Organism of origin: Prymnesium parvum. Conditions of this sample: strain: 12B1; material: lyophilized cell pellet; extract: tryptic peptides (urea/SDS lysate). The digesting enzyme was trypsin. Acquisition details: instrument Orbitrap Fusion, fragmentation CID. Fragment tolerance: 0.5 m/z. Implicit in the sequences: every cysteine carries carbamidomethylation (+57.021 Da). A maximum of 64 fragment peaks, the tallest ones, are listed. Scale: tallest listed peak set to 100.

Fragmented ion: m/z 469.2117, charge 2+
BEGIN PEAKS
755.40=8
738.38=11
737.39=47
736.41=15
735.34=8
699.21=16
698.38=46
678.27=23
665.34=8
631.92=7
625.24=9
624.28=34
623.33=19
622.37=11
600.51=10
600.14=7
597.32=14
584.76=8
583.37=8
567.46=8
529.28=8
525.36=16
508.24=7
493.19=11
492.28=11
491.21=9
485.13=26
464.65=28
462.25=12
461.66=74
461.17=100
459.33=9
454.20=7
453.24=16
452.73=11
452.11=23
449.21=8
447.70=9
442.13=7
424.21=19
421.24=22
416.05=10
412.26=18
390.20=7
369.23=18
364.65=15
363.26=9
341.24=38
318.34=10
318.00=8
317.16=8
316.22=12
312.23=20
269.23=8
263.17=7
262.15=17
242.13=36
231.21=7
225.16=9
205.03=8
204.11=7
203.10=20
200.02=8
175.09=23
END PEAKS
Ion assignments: {"262.15": "y2 +SR", "491.21": "y4 +ND", "622.37": "y5 +M", "203.10": "b2 +MA", "316.22": "b3 +I", "175.09": "y1 or a2", "461.17": "prec-NH3 2+"}
Putative IDs:
#1 MAIMNDSR [0.90]
Modifications: none
Chemical formula: C36H64N12O13S2
Theoretical neutral mass: 936.4157 Da
Mass error: -7.3 ppm
Share of listed intensity explained: 18%
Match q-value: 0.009
Protein match: Acetolactate synthase (AB1Y20_005076, A0AB34J562)
Observed mass: 936.409 Da
Order not shown by the fragments: M1-A2, N5-D6, S7-R8